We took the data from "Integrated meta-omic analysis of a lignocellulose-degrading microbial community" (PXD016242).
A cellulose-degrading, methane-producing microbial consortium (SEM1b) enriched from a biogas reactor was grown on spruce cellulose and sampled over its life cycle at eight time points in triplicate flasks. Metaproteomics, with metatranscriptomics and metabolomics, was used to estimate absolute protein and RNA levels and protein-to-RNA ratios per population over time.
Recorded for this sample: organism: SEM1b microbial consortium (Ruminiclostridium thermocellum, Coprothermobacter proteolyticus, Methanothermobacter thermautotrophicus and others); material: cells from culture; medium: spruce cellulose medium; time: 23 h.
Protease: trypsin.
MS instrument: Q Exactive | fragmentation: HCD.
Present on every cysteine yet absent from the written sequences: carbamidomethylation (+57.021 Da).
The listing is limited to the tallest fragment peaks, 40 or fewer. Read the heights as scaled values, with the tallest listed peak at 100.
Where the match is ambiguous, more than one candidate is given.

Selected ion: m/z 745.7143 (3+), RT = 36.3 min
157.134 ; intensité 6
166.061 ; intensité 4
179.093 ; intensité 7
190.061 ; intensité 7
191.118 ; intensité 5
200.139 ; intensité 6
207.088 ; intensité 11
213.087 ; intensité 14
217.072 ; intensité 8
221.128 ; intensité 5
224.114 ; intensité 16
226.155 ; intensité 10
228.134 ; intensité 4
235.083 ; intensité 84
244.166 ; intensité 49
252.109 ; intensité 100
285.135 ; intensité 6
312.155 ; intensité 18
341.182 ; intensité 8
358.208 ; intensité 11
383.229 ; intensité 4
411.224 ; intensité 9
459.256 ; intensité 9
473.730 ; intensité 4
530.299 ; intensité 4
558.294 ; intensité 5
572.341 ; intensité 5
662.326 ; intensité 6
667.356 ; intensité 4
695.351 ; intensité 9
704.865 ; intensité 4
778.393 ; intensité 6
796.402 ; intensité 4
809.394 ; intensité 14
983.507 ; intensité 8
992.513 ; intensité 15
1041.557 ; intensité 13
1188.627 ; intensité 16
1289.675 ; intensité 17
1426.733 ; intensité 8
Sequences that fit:
- NHPDVVFHTFTN(-17.03)GTLLTNPK, probability 70%
- other, probability 30%
Neutral mass: 2234.121 Da
Peaks accounted for: 213.087 (int. PD) | 221.128 (y4-H2O++) | 224.114 (a2) | 226.155 (y2-H2O) | 235.083 (b2-NH3) | 244.166 (y2) | 252.109 (b2) | 285.135 (int. FH) | 312.155 (int. PDV) | 341.182 (y3-NH3) | 358.208 (y3) | 411.224 (int. PDVV) | 459.256 (y4) | 473.730 (b8++) | 558.294 (int. PDVVF) | 572.341 (y5) | 662.326 (b6) | 695.351 (int. PDVVFH) | 704.865 (y13-H2O++) | 778.393 (y14-H2O++) | 809.394 (b7) | 983.507 (y18-H2O++) | 992.513 (y18++) | 1041.557 (y10) | 1188.627 (y11) | 1289.675 (y12) | 1426.733 (y13)